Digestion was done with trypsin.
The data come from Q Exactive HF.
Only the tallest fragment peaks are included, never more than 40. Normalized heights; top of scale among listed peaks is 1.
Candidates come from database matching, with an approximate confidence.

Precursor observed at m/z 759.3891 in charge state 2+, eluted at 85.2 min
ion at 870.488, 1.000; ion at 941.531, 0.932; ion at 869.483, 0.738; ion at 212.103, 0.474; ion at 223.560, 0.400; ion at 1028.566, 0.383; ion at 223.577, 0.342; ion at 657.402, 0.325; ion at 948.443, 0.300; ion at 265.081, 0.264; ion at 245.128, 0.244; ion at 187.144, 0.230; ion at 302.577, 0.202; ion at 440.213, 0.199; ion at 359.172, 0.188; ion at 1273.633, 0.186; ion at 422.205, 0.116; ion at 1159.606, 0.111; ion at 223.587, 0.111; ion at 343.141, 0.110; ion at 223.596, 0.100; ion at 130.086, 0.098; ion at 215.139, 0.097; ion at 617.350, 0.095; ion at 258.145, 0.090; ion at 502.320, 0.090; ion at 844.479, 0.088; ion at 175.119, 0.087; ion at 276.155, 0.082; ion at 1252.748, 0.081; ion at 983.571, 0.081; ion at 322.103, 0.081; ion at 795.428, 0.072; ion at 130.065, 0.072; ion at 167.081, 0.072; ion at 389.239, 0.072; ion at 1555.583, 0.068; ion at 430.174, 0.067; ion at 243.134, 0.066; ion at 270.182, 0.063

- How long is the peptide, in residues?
  Residues: 14.

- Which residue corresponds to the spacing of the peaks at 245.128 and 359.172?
  The residue mass of asparagine (N) is 114.043, which matches the gap of 114.044.

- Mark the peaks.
  276.16 (y2) | 389.24 (y3) | 502.32 (y4) | 617.35 (y5) | 844.48 (y8) | 941.53 (y9) | 1028.57 (y10) | 1159.61 (y11) | 1273.63 (y12) | 245.13 (b2) | 359.17 (b3) | 130.09 (y1-NH3) | 258.15 (y2-H2O) | 343.14 (int. PNM) | 430.17 (int. PNMS) | 440.21 (int. PGAVD)

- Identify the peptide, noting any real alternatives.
  1) FPNMSPGAVDLLEK	0.99

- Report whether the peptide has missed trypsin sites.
  It has none.

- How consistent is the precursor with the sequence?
  The calculated m/z comes out at 759.3871, for an error of +2.7 ppm.